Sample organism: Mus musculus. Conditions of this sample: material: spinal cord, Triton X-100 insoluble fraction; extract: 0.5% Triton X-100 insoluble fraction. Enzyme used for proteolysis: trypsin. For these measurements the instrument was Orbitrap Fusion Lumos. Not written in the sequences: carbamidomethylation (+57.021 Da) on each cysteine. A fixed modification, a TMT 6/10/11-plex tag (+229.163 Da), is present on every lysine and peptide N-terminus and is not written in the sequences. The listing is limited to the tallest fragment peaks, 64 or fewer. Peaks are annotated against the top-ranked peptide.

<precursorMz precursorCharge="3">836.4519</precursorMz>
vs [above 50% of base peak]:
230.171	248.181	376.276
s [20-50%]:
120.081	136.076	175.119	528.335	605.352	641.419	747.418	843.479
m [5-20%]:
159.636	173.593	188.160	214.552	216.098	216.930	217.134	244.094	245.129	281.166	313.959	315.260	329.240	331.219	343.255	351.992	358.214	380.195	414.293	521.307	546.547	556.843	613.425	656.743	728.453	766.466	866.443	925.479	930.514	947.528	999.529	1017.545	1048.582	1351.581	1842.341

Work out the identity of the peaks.
175.119,y1 +R
747.418,y6
947.528,y8 +SL
1048.582,y9 +T
414.293,b2 +AL
528.335,b3 +N
641.419,b4 +I
728.453,b5 +S
843.479,b6 +D
930.514,b7 +S
1017.545,b8 +S
999.529,b8-H2O
613.425,a4
358.214,int LPF
120.081,imm. F
230.171,whole tag

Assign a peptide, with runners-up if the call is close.
  ALNISDSSSQLNTSLPFLQSR (very strong)

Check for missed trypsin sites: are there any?
The peptide contains none.